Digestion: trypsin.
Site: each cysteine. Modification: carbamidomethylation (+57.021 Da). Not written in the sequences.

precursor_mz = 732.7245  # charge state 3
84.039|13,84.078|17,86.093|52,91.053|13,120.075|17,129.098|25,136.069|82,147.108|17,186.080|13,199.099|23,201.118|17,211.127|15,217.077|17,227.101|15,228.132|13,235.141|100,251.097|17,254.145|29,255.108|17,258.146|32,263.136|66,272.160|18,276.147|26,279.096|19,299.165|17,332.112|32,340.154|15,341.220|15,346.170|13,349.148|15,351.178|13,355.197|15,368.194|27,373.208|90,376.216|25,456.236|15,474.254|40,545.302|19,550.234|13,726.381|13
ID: YVIINASIALSEDYVATPEK, 0.90
Modifications: none
Theoretical neutral mass: 2195.1362 Da
Backbone bonds with an ion: 7 of 19
Neutral mass: 2195.152 Da
Peak identities: {"84.078": "Imm-K-17", "86.093": "Imm-L/I", "129.098": "y_1-18", "147.108": "y_1", "201.118": "int SI", "217.077": "int SE", "227.101": "int PE", "228.132": "int IN", "235.141": "a_2", "251.097": "int DY-28", "254.145": "int ASI-18", "258.146": "y_2-18", "263.136": "b_2", "272.160": "int ASI", "276.147": "y_2", "279.096": "int DY", "299.165": "int INA", "341.220": "int IIN", "355.197": "y_3-18", "373.208": "y_3", "376.216": "b_3", "456.236": "y_4-18", "474.254": "y_4", "545.302": "y_5"}